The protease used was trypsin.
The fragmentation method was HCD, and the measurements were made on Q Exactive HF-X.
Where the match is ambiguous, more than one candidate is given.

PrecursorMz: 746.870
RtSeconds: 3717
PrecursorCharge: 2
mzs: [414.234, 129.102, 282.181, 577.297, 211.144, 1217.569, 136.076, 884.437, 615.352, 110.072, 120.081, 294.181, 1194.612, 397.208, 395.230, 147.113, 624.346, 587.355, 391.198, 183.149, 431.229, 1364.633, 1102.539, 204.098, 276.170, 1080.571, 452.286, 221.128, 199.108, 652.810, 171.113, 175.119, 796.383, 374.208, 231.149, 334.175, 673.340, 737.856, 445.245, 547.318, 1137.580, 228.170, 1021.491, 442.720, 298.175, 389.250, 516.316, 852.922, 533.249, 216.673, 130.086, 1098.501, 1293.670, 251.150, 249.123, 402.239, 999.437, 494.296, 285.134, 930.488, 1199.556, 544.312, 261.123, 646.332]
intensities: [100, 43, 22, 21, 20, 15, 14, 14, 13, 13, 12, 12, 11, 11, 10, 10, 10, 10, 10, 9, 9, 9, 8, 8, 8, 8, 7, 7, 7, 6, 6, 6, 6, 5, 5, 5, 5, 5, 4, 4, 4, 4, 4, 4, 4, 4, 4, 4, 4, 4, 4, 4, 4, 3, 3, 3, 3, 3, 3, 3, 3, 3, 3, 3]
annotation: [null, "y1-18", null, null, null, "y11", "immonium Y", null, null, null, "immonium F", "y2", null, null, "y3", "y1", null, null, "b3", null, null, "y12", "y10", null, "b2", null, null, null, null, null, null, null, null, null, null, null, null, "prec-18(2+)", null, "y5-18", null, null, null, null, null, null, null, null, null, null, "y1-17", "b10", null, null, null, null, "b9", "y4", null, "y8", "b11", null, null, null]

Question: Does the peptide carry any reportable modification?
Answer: Yes. Modification(s): deamidation on N3.

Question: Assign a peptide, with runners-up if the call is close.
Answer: KFN(+0.98)GDTYTAVTFK
Estimated confidence: 0.99
Other candidates: -

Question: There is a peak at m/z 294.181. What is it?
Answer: mz=294.181; ion=y2; description=the last 2 residues (FK), charge 1+